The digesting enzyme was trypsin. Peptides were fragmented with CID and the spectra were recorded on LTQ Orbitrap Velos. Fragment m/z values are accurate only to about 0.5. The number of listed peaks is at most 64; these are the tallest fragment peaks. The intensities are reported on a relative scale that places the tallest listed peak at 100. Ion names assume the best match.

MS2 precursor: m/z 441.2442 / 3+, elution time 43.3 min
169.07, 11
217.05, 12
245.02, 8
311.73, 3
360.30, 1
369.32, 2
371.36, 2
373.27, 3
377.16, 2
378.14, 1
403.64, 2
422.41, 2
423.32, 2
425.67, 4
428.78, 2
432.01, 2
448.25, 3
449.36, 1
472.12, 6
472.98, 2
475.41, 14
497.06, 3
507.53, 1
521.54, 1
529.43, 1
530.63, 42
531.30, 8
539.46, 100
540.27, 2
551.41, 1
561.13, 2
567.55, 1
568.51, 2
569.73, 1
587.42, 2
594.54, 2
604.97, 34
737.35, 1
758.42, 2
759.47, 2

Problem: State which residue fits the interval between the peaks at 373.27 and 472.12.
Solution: The spacing of 98.85 matches valine (V), whose residue mass is 99.07.

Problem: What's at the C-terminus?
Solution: K, that is, lysine.

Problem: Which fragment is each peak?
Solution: 311.73 = y5 2+; 425.67 = y7 2+; 475.41 = y8 2+; 539.46 = y9 2+; 604.97 = y10 2+; 245.02 = b2; 373.27 = b3; 472.12 = b4; 377.16 = b7-H2O 2+; 217.05 = a2; 472.98 = b4 isotope

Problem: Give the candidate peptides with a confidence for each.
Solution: LMQVLDAEKFK - near certain

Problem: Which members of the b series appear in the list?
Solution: b2, b3 and b4.

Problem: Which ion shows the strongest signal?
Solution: The peak at m/z 539.46 comes from y9 2+, that is, the last 9 residues (QVLDAEKFK), charge 2+.